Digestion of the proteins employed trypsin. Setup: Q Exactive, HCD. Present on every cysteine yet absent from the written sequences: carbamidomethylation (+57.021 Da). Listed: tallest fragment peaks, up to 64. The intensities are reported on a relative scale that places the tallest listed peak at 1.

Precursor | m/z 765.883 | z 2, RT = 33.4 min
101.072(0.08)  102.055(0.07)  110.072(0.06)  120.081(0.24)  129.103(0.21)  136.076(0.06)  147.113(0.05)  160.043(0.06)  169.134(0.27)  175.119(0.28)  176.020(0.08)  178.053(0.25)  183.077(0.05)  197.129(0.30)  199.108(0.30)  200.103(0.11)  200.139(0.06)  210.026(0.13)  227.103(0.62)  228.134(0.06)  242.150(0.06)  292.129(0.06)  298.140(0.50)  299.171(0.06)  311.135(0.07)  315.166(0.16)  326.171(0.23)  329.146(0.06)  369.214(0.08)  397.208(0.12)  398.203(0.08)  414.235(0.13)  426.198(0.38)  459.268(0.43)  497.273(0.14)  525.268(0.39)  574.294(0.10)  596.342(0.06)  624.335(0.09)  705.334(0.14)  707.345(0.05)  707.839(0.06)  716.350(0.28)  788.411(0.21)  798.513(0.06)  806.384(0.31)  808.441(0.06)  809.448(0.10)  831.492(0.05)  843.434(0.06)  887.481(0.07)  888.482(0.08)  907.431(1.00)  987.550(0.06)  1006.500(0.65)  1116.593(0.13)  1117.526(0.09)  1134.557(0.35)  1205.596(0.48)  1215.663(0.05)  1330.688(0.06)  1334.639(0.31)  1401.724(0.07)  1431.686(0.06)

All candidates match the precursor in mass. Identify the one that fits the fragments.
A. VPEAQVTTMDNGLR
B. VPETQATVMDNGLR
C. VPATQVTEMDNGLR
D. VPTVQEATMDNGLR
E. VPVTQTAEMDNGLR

Answer A: VPEAQVTTMDNGLR. The b and y ions that match come to 17 for A, 10 for B, 11 for C, 9 for D and 8 for E.

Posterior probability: 99%
Fragment annotation: Imm-Q at 101.072; Imm-E at 102.055; a2 at 169.134; y1 at 175.119; b2 at 197.129; int PE-CO at 199.108; int AQ at 200.103; int QV-CO at 200.139; int PE at 227.103; int QV at 228.134; int PEA at 298.140; int AQV at 299.171; int EAQ-H2O at 311.135; b3 at 326.171; int EAQ at 329.146; a4 at 369.214; b4 at 397.208; int PEAQ at 426.198; y4 at 459.268; a5 at 497.273; b5 at 525.268; y5 at 574.294; a6 at 596.342; b6 at 624.335; y6 at 705.334; y13-H2O^2 at 707.345; y13-NH3^2 at 707.839; y13^2 at 716.350; y7 at 806.384; y8 at 907.431; y9 at 1006.500; y10-NH3 at 1117.526; y10 at 1134.557; y11 at 1205.596; y12 at 1334.639; y13 at 1431.686